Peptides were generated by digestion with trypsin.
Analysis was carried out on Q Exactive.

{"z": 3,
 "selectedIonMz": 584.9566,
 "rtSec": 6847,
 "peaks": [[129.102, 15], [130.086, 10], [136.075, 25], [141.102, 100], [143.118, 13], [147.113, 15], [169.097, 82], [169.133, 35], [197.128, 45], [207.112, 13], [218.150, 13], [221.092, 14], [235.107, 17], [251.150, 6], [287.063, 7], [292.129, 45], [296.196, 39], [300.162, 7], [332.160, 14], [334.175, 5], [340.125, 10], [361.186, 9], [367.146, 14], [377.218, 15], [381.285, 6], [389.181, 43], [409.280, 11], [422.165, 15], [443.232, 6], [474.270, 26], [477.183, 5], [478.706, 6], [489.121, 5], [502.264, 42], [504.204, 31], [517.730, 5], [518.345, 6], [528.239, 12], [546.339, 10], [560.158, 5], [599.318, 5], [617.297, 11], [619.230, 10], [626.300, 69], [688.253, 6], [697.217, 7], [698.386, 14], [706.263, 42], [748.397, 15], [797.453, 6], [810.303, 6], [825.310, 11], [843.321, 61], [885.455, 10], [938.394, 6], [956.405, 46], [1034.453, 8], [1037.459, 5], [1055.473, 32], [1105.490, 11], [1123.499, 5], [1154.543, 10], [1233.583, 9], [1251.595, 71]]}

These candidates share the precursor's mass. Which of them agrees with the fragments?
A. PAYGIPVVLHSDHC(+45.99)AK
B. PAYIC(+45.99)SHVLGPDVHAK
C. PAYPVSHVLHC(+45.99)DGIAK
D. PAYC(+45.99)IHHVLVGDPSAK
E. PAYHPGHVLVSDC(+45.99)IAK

A, peptide PAYGIPVVLHSDHC(+45.99)AK.

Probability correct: 99%
Assigned peaks:
147.113: y1
218.150: y2
367.146: y3
504.204: y4
619.230: y5
706.263: y6
843.321: y7
422.165: y7^2+
956.405: y8
478.706: y8^2+
1055.473: y9
528.239: y9^2+
1154.543: y10
1251.595: y11
626.300: y11^2+
169.097: b2
332.160: b3
389.181: b4
502.264: b5
599.318: b6
698.386: b7
797.453: b8
129.102: y1-18
130.086: y1-17
688.253: y6-18
825.310: y7-18
938.394: y8-18
1037.459: y9-18
1233.583: y11-18
617.297: y11-18^2+
141.102: a2
361.186: a4
474.270: a5
169.133: internal PV-28
197.128: internal PV
207.112: internal AY-28
221.092: internal YG
235.107: internal AY
251.150: internal LH
287.063: internal HC(+45.99)
292.129: internal AYG
296.196: internal PVV
334.175: internal YGI
340.125: internal HSD
409.280: internal IPVV
477.183: internal HSDH
489.121: internal SDHC(+45.99)
546.339: internal PVVLH
136.075: Y immonium